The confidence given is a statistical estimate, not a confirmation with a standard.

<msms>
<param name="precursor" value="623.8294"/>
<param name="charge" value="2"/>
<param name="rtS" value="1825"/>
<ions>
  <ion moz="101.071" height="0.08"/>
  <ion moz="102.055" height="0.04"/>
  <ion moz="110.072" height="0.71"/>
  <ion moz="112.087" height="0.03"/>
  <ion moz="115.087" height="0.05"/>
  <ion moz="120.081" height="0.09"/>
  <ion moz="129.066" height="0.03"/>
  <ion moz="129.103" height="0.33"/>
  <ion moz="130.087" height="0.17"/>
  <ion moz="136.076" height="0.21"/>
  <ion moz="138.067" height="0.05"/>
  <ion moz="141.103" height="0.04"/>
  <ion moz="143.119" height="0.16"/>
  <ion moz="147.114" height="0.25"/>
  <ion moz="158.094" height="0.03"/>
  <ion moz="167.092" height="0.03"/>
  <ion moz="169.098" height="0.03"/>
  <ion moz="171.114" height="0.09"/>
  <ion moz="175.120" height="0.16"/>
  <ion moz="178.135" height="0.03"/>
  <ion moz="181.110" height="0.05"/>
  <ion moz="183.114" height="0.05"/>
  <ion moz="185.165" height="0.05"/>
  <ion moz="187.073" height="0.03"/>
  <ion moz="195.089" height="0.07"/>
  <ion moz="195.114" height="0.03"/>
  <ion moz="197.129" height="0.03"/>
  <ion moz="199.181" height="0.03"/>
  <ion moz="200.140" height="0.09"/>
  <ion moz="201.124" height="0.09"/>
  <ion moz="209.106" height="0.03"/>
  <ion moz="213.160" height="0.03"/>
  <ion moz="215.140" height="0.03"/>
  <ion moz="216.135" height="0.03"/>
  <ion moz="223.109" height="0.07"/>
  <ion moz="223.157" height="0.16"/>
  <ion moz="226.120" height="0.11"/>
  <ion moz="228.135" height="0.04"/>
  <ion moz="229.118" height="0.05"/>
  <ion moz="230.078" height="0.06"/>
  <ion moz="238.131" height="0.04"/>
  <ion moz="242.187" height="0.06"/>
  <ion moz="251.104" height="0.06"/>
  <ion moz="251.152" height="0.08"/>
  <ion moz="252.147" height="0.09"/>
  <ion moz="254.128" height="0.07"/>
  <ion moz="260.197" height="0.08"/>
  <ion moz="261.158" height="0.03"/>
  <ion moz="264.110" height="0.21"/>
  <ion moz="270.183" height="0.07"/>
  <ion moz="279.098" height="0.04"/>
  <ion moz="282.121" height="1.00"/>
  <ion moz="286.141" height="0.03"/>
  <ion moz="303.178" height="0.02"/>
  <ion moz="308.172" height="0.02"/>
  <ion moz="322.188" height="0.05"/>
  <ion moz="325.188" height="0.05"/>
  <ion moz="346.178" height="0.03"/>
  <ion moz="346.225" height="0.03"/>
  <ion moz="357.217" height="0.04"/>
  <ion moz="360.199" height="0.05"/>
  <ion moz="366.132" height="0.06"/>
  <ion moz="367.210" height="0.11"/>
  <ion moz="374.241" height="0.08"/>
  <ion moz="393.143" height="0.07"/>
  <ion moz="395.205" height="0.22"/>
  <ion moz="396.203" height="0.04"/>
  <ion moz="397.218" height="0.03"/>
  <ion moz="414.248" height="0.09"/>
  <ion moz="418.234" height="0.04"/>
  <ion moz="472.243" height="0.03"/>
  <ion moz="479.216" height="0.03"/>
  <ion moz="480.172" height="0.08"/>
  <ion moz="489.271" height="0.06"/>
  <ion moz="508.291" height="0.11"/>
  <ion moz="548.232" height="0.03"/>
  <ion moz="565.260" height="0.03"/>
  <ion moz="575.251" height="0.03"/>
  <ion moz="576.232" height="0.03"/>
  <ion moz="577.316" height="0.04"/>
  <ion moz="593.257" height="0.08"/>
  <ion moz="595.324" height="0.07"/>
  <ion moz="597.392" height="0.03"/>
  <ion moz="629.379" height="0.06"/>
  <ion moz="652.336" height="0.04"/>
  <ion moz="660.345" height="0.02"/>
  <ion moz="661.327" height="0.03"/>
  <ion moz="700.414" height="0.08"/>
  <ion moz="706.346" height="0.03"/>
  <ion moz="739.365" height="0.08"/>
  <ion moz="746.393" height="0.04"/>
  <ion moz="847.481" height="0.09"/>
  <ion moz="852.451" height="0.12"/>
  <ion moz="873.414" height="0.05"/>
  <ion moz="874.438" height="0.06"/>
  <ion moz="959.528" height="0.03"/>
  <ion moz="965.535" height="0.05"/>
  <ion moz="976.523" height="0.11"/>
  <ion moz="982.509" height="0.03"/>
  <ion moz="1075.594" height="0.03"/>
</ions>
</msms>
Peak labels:
y1 +K: 147.114
y2 +I: 260.197
y3 +N: 374.241
y4 +D: 489.271
y5 +Y: 652.336
y6 +S: 739.365
y7 +L: 852.451
y8 +I: 965.535
b3 +SGH: 282.121
b4 +I: 395.205
b5 +L: 508.291
b6 +S: 595.324
b8 +YD: 873.414
y1-18: 129.103
y1-17: 130.087
y2-18: 242.187
y3-17: 357.217
y4-17: 472.243
b3-18: 264.110
b6-18: 577.316
a3: 254.128
a4: 367.210
internal GH-28: 167.092
internal LS-18: 183.114
internal GH: 195.089
internal NI-28: 200.140
internal LS: 201.124
internal SY-28: 223.109
internal HI-28: 223.157
internal NI: 228.135
internal DN: 230.078
internal SY: 251.104
internal HI: 251.152
internal YD: 279.098
internal GHI: 308.172
internal SYD: 366.132
internal YDN: 393.143
internal LSYD: 479.216
internal SYDN: 480.172
Imm-H: 110.072
Imm-Y: 136.076
What it could be:
#1 SGHILSYDNIK (secure, 99%)
Mods: none | Chemical formula: C55H87N15O18 | Monoisotopic mass: 1245.6354 Da | Explained intensity: 64% | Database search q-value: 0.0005 | Neutral mass: 1245.644 Da | Order not shown by the fragments: S1-H3

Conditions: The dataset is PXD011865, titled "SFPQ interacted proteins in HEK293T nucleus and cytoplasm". The sample was prepared from Homo sapiens. Protease for the digest: trypsin. Instrument: LTQ Orbitrap Elite; fragmentation: HCD.